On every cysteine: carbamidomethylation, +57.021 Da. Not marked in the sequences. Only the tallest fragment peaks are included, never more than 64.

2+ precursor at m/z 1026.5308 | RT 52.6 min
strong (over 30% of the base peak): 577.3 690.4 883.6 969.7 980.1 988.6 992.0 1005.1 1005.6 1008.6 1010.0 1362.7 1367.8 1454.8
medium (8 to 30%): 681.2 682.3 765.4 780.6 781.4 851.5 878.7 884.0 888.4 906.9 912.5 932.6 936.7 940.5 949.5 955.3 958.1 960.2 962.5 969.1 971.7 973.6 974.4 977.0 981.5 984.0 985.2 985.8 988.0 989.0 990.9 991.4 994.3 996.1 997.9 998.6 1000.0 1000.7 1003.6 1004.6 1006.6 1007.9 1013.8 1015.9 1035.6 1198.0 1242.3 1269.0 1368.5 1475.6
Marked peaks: y5 = 577.3, y6 = 690.4, b8-NH3 = 765.4, b9-H2O = 851.5, y16++ = 883.6, y17++ = 940.5, b10-H2O = 988.6, b13 = 1362.7, y12 = 1367.8, y13 = 1454.8, b14 = 1475.6
Top candidate: ATNPTLSPSHLQDLPGFTR, 90%
Modifications: none
Mass error: +1.7 ppm
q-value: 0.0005
Precursor neutral mass: 2051.047 Da
Order not fixed by the main ion series: A1-T2, P4-L6, P8-D13, P15-R19

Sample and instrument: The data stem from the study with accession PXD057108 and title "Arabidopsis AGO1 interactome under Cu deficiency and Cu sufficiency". The sample analysed here came from Arabidopsis thaliana. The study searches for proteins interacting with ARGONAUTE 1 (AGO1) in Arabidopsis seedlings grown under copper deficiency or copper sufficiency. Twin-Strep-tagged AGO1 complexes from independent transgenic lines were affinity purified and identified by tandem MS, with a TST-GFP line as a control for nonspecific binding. Peptides were generated by digestion with trypsin. MS instrument: Orbitrap Fusion | fragmentation: CID. Fragment masses are of low resolution, good to about 0.5 m/z.